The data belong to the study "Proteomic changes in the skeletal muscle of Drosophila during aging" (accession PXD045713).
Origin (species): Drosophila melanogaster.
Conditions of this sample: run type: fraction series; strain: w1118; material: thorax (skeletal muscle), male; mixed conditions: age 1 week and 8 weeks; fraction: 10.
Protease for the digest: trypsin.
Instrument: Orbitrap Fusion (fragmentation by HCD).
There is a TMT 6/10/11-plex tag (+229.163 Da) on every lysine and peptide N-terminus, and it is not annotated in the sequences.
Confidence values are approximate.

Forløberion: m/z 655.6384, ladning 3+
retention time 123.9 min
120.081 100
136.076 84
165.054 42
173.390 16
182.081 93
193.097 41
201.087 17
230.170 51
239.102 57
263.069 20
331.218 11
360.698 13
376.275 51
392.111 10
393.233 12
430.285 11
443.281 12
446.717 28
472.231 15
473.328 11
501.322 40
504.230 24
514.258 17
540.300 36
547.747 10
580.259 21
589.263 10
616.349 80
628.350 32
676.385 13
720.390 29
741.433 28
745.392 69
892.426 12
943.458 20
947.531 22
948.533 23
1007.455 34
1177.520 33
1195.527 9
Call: SLADEM[Oxidation]DSTFAELAGY, probability 0.99
PTMs: oxidation on M6; Chemical formula: C82[13C]4H130N17[15N]O32S; Monoisotopic mass: 1963.8924 Da; Mass error: +0.5 ppm
Matched peaks:
120.081,immonium F
182.081,y1+
136.076,immonium Y
616.349,b4+
745.392,b5+
239.102,y2+
230.170,whole tag
501.322,b3+
1007.455,b7+
1177.520,b9-H2O+
263.069,internal M[Oxidation]D
943.458,b7-CH4SO+
201.087,internal AE
892.426,b6+
430.285,b2+
473.328,a3+
392.111,internal DEM[Oxidation]
1195.527,b9+